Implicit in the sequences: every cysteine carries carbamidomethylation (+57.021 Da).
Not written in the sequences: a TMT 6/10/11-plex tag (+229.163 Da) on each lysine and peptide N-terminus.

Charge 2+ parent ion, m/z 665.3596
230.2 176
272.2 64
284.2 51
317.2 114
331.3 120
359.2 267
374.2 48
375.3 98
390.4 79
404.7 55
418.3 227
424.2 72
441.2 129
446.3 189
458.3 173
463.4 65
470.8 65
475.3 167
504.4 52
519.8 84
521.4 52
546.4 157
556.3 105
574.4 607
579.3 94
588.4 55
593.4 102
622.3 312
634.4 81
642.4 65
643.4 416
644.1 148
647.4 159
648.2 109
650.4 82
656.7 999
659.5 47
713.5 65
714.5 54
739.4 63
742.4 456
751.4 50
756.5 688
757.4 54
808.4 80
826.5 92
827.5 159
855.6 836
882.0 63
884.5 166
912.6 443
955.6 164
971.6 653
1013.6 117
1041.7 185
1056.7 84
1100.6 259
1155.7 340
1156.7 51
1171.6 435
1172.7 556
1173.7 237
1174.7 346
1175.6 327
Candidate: ESQPAIWNR (confidence 0.99)
Calculated monoisotopic mass: 1328.7040 Da
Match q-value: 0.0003
Protein: Mediator of DNA damage checkpoint protein 1 (MDC1, Q14676)
Species: Homo sapiens
Neutral mass: 1328.705 Da
Stretches of unproven order: none
Interpreted peaks: 272.2 = y2-NH3+, 331.3 = a1+, 359.2 = b1+, 418.3 = a2+, 446.3 = b2+, 458.3 = y3-NH3+, 475.3 = y3+, 546.4 = a3+, 556.3 = b3-H2O+, 574.4 = b3+, 588.4 = y4+, 642.4 = y5-NH3+, 656.7 = precursor-H2O++, 659.5 = y5+, 739.4 = y6-NH3+, 742.4 = b5+, 756.5 = y6+, 757.4 = y6+ 13C, 827.5 = a6+, 855.6 = b6+, 884.5 = y7+, 971.6 = y8+, 1013.6 = a7+, 1041.7 = b7+, 1155.7 = b8+, 1156.7 = b8+ 13C

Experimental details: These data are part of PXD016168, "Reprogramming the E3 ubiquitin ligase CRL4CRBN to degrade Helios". The sample originates from Homo sapiens. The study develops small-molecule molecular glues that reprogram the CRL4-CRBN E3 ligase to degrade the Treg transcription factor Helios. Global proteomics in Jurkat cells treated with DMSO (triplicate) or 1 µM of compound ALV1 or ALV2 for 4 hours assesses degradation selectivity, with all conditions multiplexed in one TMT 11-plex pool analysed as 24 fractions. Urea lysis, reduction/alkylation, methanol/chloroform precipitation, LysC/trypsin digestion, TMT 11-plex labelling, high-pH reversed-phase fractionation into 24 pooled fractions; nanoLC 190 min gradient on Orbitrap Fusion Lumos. The sample: run type: fraction series; strain: Jurkat; material: cells; health: T-cell acute lymphoblastic leukemia cell line; time: 4 hours; tmt channels: vehicle (DMSO) x3, ALV1 1 µM, ALV2 1 µM; fraction: 23. Digested with trypsin. Setup: Orbitrap Fusion Lumos, CID. Fragment masses are of low resolution, good to about 0.5 m/z.